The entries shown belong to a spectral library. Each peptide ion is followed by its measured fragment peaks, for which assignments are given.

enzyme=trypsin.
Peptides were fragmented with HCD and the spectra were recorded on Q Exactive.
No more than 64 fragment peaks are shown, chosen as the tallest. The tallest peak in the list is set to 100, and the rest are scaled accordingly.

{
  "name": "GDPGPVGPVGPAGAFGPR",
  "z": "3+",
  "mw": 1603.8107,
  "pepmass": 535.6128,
  "mz": [115.086,120.081,127.051,127.087,129.103,132.102,136.076,141.102,145.060,147.112,155.082,167.055,169.098,169.134,173.056,175.119,189.087,197.129,217.083,226.119,226.155,233.149,235.144,238.635,249.108,252.135,253.142,254.150,255.147,269.161,299.062,311.172,312.168,323.208,327.131,329.193,331.188,351.203,359.030,380.230,386.709,408.225,415.038,415.222,459.236,476.262,523.251,526.842,547.299,576.352,580.271,604.321,652.441,661.369,670.451,675.358,772.412,776.400,807.443,829.432,833.415,838.540,928.505,1082.578],
  "int": [9,27,20,37,18,10,29,19,7,7,67,12,18,36,10,8,8,11,16,18,13,21,17,10,7,7,10,14,11,9,59,10,10,29,9,27,7,22,7,10,43,55,17,10,7,41,11,9,20,9,19,100,11,30,19,69,43,7,17,64,14,26,14,11],
  "ann": ["","imm(F)","","int. PG-CO","","","","int. PA-CO","a2","","int. PG","","int. PA","int. PV-CO","b2","y1","","int. PV","","int. GPA","","","","y4²⁺","","int. PGP","","int. GPV","y2-NH3","","","int. GPVG","y3-NH3","","b4","y3","","int. PGPV","","","y8²⁺","int. PGPVG","","y9²⁺","y4-NH3","y4","b6","","y5","","b7","y6","","","","y7","y8","b9","","y9","b10","","y10","y12"]
}
ID confidence: 0.99